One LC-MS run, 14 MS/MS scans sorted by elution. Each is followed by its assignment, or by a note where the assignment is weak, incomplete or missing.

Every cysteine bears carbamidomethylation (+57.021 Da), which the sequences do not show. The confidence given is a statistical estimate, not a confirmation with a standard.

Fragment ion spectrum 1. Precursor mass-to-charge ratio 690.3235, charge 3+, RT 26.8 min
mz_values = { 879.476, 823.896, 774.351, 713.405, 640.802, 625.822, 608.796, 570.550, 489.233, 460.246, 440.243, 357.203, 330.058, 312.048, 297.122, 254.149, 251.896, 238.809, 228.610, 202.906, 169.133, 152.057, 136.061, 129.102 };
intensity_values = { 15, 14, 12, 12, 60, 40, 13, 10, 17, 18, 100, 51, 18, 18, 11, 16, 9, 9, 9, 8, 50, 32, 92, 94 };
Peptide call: VKPVGAAGGSST(ph)PS(ph)PRPSTR
Chance of being right: 0.70
Runners-up: VKPVGAAGGS(ph)STPS(ph)PRPSTR (0.10); VKPVGAAGGSS(ph)TPS(ph)PRPSTR (0.10)
Localization is not certain.
Fragment ions, assuming the first:
y8-H3PO4 2+	440.243
y6 2+	357.203
y4	460.246
y8 2+	489.233
int PVG	254.149
y8-H3PO4	879.476
y17-H3PO4 2+	823.896
y16-H3PO4 2+	774.351
y6	713.405

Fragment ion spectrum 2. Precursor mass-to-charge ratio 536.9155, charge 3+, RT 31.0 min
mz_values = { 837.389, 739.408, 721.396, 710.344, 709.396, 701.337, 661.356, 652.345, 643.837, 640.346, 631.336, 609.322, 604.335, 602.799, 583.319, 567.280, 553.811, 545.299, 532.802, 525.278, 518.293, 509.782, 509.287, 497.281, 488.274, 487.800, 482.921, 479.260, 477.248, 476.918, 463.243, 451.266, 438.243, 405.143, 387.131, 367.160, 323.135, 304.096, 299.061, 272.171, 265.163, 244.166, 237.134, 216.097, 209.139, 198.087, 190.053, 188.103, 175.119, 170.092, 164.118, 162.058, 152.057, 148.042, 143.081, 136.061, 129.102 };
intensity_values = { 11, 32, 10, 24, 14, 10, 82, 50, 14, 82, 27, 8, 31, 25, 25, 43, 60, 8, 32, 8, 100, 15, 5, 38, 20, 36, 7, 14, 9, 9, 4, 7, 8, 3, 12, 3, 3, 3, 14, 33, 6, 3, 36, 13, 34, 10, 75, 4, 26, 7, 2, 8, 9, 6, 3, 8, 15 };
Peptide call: (ac)-M(ox)NTAPSRPS(ph)PTRR
Chance of being right: 0.65
Runners-up: (ac)-M(ox)NTAPS(ph)RPSPTRR (0.20); (ac)-M(ox)NTAPSRPSPT(ph)RR (0.15)
Localization is not certain.
Fragment ions, assuming the first:
y9-H3PO4 2+	518.293
y12-H3PO4 2+	661.356
b1	190.053
y10-H3PO4 2+	553.811
y9 2+	567.280
y11-H3PO4 2+	604.335
y1	175.119
y10 2+	602.799
y12 2+	710.344
int NT	216.097
b3-H2O	387.131
int NT-H2O	198.087
y12-H2O 2+	701.337
a1	162.058
int PSRP	438.243
y4 2+	265.163
int NT-CO	188.103
b2	304.096
b3	405.143

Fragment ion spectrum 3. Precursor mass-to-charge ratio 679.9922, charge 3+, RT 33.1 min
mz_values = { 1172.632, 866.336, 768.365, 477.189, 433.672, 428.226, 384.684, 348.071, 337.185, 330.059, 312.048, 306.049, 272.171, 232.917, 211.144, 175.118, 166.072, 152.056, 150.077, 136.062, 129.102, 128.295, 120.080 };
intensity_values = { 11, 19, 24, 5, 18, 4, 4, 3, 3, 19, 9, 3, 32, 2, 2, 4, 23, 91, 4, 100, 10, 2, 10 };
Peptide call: KPEKPLFSSASPQDSS(ph)PR
Chance of being right: 0.75
Runners-up: KPEKPLFSSASPQDS(ph)SPR (0.15)
Localization is not certain.
Fragment ions, assuming the first:
y2	272.171
y7-H3PO4	768.365
y7	866.336
y7 2+	433.672
b11	1172.632
imm. F	120.080
y8 2+	477.189
y4-H3PO4	428.226
y7-H3PO4 2+	384.684
y1	175.118
b3-H2O	337.185

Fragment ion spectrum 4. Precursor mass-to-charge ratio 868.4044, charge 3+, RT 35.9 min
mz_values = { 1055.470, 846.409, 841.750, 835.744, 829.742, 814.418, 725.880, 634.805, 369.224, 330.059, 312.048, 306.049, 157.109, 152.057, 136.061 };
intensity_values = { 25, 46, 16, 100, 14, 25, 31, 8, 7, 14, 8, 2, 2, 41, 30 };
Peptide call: RPSGTGTGPEDGRPSLGS(ph)PYGQPPR
Chance of being right: 0.55
Runners-up: none of these (0.45)
Fragment ions:
precursor-H3PO4 3+	835.744
b18-H3PO4 2+	846.409
y14-H3PO4 2+	725.880
b11	1055.470
y7	814.418
b13 2+	634.805
y3	369.224
y1-H2O	157.109

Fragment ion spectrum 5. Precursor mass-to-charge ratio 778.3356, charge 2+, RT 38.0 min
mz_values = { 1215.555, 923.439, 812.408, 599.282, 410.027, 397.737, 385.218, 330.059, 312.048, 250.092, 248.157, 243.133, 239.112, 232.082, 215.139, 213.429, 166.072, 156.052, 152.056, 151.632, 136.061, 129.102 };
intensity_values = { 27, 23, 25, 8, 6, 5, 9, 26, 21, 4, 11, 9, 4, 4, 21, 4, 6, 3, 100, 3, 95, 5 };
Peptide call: LESGMQNMS(ph)IHTK
Chance of being right: 0.85
Runners-up: none of these (0.15)
Modified residues: phosphorylation on S9
Elemental formula: C60H103N18O24PS2
Calculated monoisotopic mass: 1554.6572 Da
Order not shown by the fragments: L1-E2, S3-I10, T12-K13
Fragment ions:
y11-H3PO4	1215.555
y7-H3PO4	812.408
a2	215.139
y2	248.157
b2	243.133
y3	385.218
y1-H2O	129.102

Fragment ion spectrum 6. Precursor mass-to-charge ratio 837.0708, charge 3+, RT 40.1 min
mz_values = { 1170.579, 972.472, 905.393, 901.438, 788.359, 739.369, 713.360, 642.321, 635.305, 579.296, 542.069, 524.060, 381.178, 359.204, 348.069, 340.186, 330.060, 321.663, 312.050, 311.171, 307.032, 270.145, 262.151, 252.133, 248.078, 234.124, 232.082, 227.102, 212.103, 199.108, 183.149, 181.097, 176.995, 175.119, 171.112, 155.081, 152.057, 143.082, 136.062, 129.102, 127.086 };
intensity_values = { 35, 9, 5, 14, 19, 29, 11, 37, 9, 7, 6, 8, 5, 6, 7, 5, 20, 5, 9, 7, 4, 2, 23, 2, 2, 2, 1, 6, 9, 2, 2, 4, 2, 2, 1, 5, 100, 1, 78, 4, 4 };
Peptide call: IPEPES(ph)PAKPNVPTASTAPPADSR
Chance of being right: 0.90
Modified residues: phosphorylation on S6
Elemental formula: C105H170N29O40P
Calculated monoisotopic mass: 2508.1897 Da
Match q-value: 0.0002
Order not shown by the fragments: I1-E3, P4-V12, P13-T14, S16-T17, P19-D22
Fragment ions:
y6	642.321
y12	1170.579
y2	262.151
y9	901.438
y7	713.360
b6-H3PO4	635.305
y10	972.472
int PNV	311.171
y6 2+	321.663
int PPAD	381.178
b3	340.186
y1	175.119
a2	183.149
int PTA-H2O	252.133
int PTA	270.145

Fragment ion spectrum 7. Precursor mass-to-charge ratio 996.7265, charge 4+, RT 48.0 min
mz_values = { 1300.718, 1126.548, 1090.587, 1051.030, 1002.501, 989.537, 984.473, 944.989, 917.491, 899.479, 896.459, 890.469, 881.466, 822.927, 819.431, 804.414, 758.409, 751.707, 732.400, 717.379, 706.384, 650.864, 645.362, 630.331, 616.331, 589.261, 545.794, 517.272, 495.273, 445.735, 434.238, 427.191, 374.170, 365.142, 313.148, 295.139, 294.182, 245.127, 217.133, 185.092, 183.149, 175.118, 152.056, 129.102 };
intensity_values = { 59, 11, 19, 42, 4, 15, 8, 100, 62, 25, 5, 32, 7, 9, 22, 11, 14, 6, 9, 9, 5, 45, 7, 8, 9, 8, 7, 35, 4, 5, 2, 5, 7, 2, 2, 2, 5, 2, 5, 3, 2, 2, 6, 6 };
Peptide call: KTAESVTSLPSQNNGTTS(ph)PDPFESQPLTVASSKPSSAR
Chance of being right: 0.60
Runners-up: KTAESVTSLPS(ph)QNNGTTSPDPFESQPLTVASSKPSSAR (0.15); KTAESVTSLPSQNNGT(ph)TSPDPFESQPLTVASSKPSSAR (0.15); KTAESVTSLPSQNNGTT(ph)SPDPFESQPLTVASSKPSSAR (0.10)
Localization is not certain.
Fragment ions, assuming the first:
y18 2+	944.989
b9	917.491
y13	1300.718
y13 2+	650.864
y20 2+	1051.030
y9	890.469
b9-H2O	899.479
y8	819.431
y11	1090.587
y10	989.537
y15 2+	758.409
b8	804.414
b6	616.331
y7	732.400
b7	717.379
y16 2+	822.927
int PFESQ	589.261
y18 3+	630.331
y6	645.362
y11 2+	545.794
int PFE	374.170
y9 2+	445.735
int PSQN	427.191
y14-NH3 2+	706.384
y17 2+	896.459
int PF-CO	217.133
y10 2+	495.273
y19 2+	1002.501
int PS	185.092
int PSQ-H2O	295.139
int PSQ	313.148
y1	175.118
y13 3+	434.238
int PF	245.127

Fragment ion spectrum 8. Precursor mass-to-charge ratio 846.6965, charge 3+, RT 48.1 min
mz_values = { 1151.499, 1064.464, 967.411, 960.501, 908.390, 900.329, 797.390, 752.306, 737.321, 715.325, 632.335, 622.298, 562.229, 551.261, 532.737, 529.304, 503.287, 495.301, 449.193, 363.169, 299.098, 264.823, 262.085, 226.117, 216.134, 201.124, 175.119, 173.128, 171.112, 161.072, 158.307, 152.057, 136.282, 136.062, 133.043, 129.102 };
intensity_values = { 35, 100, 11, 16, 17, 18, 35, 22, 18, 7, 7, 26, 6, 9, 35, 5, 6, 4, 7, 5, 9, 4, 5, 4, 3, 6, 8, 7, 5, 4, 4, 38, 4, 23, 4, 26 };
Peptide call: SLSKSDS(ph)DLLTCSPTEDATMGSR
Chance of being right: 0.30
Runners-up: SLS(ph)KSDSDLLTCSPTEDATMGSR (0.25); SLSKS(ph)DSDLLTCSPTEDATMGSR (0.25); none of these (0.20)
Localization is not certain.
Fragment ions, assuming the first:
y10	1064.464
y10 2+	532.737
y11	1151.499
y6	622.298
y7	737.321
b8	900.329
y9	967.411
y5	551.261
y1	175.119
a2	173.128
b2	201.124
b5	503.287
int TC	262.085
imm. C(cam)	133.043
int SK	216.134

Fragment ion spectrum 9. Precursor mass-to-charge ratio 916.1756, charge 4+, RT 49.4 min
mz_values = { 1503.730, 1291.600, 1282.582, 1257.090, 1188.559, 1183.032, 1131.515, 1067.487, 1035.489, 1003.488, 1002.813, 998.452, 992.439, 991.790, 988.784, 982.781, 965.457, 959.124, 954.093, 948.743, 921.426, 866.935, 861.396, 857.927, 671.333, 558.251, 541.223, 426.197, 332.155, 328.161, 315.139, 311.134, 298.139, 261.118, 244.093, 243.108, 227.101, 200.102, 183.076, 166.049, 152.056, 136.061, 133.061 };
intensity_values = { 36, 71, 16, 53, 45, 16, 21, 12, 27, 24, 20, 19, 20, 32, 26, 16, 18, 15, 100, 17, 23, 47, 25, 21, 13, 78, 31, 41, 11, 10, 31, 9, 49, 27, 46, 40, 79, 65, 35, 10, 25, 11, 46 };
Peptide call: AQQGPSAQGKPTYFREEEEEIHS(ph)PTLLPEAQN
Chance of being right: 0.85
Runners-up: none of these (0.15)
Modified residues: phosphorylation on S23
Elemental formula: C155H238N43O58P
Calculated monoisotopic mass: 3660.6733 Da
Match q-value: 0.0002
Order not shown by the fragments: A1-Q2, G4-Q8, G9-E19, E20-I21, S23-L26, P28-E29
Fragment ions:
int PE	227.101
y5	558.251
b23-H3PO4 2+	1291.600
b2	200.102
b22 2+	1257.090
int PEA	298.139
y1	133.061
y2-NH3	244.093
b21 2+	1188.559
int PEAQ	426.197
y2-H2O	243.108
b27-H3PO4 2+	1503.730
b2-NH3	183.076
y5-NH3	541.223
y2	261.118
b27 3+	1035.489
y10-H2O	1131.515
y24 3+	965.457
y6	671.333
b19 2+	1067.487
y3	332.155
b3	328.161
b3-NH3	311.134

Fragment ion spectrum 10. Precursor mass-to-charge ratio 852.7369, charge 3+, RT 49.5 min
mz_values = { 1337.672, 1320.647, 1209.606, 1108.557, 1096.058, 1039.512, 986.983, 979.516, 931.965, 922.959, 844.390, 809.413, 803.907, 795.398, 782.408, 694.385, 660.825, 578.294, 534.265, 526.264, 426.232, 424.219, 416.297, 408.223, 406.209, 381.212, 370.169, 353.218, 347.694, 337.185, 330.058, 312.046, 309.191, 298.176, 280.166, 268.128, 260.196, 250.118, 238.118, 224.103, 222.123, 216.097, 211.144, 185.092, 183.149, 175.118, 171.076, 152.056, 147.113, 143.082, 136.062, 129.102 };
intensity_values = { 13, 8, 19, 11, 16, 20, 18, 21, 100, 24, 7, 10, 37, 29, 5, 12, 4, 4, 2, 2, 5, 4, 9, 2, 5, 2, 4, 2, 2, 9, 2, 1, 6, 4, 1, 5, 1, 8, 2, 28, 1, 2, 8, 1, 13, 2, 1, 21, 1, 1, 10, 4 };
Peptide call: ST(ph)PLSQPSANGVQTEGLDYDRLK
Chance of being right: 0.85
Runners-up: S(ph)TPLSQPSANGVQTEGLDYDRLK (0.15)
Localization is not certain.
Modified residues: phosphorylation on T2
Elemental formula: C105H171N30O42P
Calculated monoisotopic mass: 2555.1905 Da
Order not shown by the fragments: S1-P3, S5-Q6, P7-V12, G16-L17, Y19-D20
Fragment ions, assuming the first:
y17 2+	931.965
y14-H2O 2+	795.398
y17-H2O 2+	922.959
y8	979.516
y19 2+	1039.512
y10	1209.606
y18-H2O 2+	986.983
y20 2+	1096.058
y11	1337.672
int PL-CO	183.149
y5	694.385
y9	1108.557
y6	809.413
y3	416.297
int PL	211.144
y11-NH3	1320.647
int PLSQ	426.232
b3-H3PO4	268.128
int PLS	298.176
int PSAN	370.169
y11-NH3 2+	660.825
y1-H2O	129.102
b4-H3PO4	381.212
int PSANGV	526.264
int SQ	216.097
y5 2+	347.694
y2	260.196
int PLS-H2O	280.166
y1	147.113
int PS	185.092
b2-H3PO4	171.076

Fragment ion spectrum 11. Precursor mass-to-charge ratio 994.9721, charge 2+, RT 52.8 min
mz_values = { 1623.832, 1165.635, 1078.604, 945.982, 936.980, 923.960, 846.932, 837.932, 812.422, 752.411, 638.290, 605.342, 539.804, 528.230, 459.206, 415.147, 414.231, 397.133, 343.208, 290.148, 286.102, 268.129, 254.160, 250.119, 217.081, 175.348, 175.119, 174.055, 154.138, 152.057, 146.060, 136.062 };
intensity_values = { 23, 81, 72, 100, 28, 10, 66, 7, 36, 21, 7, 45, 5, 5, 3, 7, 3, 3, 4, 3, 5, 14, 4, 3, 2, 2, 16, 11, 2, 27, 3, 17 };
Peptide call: TPS(ph)SEEISPTKFPGLYR
Chance of being right: 0.85
Runners-up: T(ph)PSSEEISPTKFPGLYR (0.05)
Localization is not certain.
Modified residues: phosphorylation on S3
Elemental formula: C86H134N21O31P
Calculated monoisotopic mass: 1987.9292 Da
Order not shown by the fragments: T1-S3, S4-I7, P9-K11, P13-Y16
Fragment ions, assuming the first:
precursor-H3PO4 2+	945.982
y10	1165.635
y9	1078.604
y15-H3PO4 2+	846.932
y5	605.342
y14 2+	812.422
y14	1623.832
y6	752.411
y1	175.119
b3-H3PO4	268.129
y9 2+	539.804
int SEEI	459.206
int SPTK	414.231
int SE	217.081

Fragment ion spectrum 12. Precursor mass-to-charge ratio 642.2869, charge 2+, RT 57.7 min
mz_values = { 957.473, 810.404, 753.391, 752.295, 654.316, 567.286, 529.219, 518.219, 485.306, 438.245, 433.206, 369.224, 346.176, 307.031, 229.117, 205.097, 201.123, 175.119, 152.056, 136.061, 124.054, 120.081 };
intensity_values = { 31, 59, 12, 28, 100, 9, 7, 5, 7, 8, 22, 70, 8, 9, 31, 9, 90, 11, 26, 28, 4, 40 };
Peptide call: DIFGVSES(ph)PPR
Chance of being right: 0.98
Modified residues: phosphorylation on S8
Elemental formula: C53H83N14O21P
Calculated monoisotopic mass: 1282.5595 Da
Order not shown by the fragments: D1-I2, F3-G4, S6-S8
Fragment ions:
y6-H3PO4	654.316
a2	201.123
y3	369.224
y8-H3PO4	810.404
imm. F	120.081
y9-H3PO4	957.473
b2	229.117
y6	752.295
b4	433.206
y7-H3PO4	753.391
y1	175.119
y5-H3PO4	567.286
int FG	205.097
y4-H3PO4	438.245

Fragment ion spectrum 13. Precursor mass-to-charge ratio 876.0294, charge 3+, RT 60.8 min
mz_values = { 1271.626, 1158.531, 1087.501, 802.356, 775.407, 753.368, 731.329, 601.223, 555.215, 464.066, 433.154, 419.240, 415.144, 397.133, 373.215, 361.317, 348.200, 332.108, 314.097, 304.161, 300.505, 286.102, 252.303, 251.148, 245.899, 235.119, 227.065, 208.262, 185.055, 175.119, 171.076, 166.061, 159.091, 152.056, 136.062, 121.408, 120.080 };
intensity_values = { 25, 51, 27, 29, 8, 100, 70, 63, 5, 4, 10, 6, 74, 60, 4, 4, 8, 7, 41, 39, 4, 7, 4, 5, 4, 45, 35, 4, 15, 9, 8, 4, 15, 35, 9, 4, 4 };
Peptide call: (ac)-SDSTWMSADPHLASSLS(ph)PSQDER
Chance of being right: 0.70
Runners-up: (ac)-SDSTWMSADPHLASS(ph)LSPSQDER (0.10); (ac)-SDSTWMSADPHLAS(ph)SLSPSQDER (0.10)
Localization is not certain.
Fragment ions, assuming the first:
y14-H3PO4 2+	753.368
b4-H2O	415.144
y6	731.329
b5-H2O	601.223
y11-H3PO4	1158.531
int PH	235.119
b3-H2O	314.097
y2	304.161
b2-H2O	227.065
y14 2+	802.356
y10-H3PO4	1087.501
y12-H3PO4	1271.626
imm. W	159.091
b4	433.154
y1	175.119
int PHL	348.200
b3	332.108
int PHLA	419.240
int HL	251.148

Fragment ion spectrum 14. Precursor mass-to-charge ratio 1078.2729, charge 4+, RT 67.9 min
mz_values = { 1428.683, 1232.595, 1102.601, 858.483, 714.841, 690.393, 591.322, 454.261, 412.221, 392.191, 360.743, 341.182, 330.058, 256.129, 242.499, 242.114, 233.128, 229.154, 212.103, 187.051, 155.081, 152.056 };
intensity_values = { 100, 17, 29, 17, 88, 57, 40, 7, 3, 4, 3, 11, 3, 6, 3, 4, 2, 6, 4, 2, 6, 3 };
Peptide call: (ac)-AQVLHVPAPFPGTPGPAS(ph)PPAFPAKDPDPPYSVETPYGYR
Chance of being right: 0.35
Runners-up: (ac)-AQVLHVPAPFPGT(ph)PGPASPPAFPAKDPDPPYSVETPYGYR (0.25); none of these (0.40)
Localization is not certain.
Fragment ions, assuming the first:
y12	1428.683
y12 2+	714.841
b6	690.393
b5	591.322
b10	1102.601
b8	858.483
y22 2+	1232.595
b3	341.182
b4	454.261
int PGT	256.129
int PG	155.081
b2	242.114
int PAKD	412.221

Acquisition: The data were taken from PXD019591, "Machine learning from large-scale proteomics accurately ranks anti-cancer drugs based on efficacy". The sample derives from Homo sapiens. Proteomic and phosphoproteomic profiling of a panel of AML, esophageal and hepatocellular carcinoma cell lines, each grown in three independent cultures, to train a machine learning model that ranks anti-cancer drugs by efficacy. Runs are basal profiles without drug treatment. Experimental condition: material: cancer cell line. The protein sample was treated with trypsin for digestion. Data were collected on Q Exactive Plus.